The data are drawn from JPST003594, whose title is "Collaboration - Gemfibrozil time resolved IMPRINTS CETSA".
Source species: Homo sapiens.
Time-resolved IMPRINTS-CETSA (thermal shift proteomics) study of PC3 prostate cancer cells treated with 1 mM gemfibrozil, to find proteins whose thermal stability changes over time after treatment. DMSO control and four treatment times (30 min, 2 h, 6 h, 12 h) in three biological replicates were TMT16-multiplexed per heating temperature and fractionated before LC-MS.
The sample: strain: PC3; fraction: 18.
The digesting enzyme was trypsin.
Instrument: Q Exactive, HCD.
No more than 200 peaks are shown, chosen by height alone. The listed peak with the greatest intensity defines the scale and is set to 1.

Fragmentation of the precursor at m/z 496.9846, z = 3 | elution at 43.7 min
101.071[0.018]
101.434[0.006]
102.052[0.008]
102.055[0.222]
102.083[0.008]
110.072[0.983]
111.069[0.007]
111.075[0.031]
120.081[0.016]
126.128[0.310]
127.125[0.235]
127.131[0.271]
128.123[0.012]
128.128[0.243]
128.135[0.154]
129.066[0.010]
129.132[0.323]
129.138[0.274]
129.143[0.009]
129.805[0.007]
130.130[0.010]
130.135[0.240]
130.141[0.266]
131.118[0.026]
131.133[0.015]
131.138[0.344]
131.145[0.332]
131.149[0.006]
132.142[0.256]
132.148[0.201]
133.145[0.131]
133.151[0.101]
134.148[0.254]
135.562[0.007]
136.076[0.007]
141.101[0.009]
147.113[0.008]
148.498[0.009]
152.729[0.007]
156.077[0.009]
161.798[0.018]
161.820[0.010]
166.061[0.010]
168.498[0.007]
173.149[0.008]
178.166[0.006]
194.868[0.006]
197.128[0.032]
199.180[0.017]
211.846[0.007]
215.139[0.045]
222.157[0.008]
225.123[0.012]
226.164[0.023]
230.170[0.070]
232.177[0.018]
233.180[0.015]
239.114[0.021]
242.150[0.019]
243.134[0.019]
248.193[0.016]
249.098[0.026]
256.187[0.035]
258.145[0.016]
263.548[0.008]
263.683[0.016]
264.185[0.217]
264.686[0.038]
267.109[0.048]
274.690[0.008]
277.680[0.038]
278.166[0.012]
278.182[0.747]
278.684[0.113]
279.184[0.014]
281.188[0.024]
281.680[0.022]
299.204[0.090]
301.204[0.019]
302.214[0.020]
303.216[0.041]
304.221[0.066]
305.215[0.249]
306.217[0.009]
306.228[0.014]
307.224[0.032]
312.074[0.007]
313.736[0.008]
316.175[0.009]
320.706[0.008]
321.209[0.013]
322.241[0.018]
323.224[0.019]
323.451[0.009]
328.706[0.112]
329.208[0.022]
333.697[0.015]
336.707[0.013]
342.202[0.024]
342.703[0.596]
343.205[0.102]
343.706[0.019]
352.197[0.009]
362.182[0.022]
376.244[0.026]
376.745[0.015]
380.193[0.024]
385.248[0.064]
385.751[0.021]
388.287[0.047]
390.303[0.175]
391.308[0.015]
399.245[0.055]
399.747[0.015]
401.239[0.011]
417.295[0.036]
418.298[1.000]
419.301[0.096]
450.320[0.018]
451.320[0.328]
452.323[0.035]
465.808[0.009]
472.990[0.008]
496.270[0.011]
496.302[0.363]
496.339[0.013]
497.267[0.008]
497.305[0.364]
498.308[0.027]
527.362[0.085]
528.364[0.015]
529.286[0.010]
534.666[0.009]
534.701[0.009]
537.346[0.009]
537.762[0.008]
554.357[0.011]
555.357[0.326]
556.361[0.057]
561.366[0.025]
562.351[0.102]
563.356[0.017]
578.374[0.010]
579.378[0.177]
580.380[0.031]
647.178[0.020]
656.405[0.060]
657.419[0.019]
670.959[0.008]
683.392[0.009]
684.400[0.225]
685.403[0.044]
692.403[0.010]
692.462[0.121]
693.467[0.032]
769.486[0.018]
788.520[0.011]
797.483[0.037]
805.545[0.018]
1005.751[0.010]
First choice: [+304.2071]-LHEILQK[+304.2071] (0.99)
Modified residues: a TMTpro tag on the N-terminus and a TMTpro tag on K7 | Chemical formula: C56[13C]14H119N13[15N]4O17 | Calculated mass: 1487.9321 Da | Precursor error: -0.1 ppm | Neutral mass: 1487.932 Da | Order not fixed by the main ion series: none
Annotated peaks:
101.071 immonium Q
102.055 immonium E
110.072 immonium H
111.075 immonium H iso1
126.128 tag reporter
127.125 tag reporter
127.131 tag reporter
128.123 tag reporter
128.128 tag reporter
128.135 tag reporter
129.132 tag reporter
129.138 tag reporter
129.143 tag reporter
130.130 tag reporter
130.135 tag reporter
130.141 tag reporter
131.133 tag reporter
131.138 tag reporter
131.145 tag reporter
131.149 tag reporter
132.142 tag reporter
132.148 tag reporter
133.145 tag reporter
133.151 tag reporter
134.148 tag reporter
215.139 internal EI-28
225.123 internal EI-18
226.164 y1^2+
239.114 internal HE-28
242.150 internal LQ
243.134 internal EI
249.098 internal HE-18
267.109 internal HE
278.182 b2^2+
278.684 b2^2+ iso1
279.184 b2^2+ iso2
281.680 y2-17^2+
305.215 cleaved tag
306.217 cleaved tag iso1
333.697 b3-18^2+
342.703 b3^2+
343.205 b3^2+ iso1
343.706 b3^2+ iso2
362.182 internal HEI-18
380.193 internal HEI
390.303 a1
391.308 a1 iso1
399.245 b4^2+
399.747 b4^2+ iso1
418.298 b1
419.301 b1 iso1
451.320 y1
452.323 y1 iso1
527.362 a2
528.364 a2 iso1
537.346 b2-18
555.357 b2
556.361 b2 iso1
561.366 y2-18
562.351 y2-17
563.356 y2-17 iso1
579.378 y2
580.380 y2 iso1
656.405 a3
684.400 b3
685.403 b3 iso1
692.462 y3
693.467 y3 iso1
769.486 a4
788.520 y4-17
797.483 b4
805.545 y4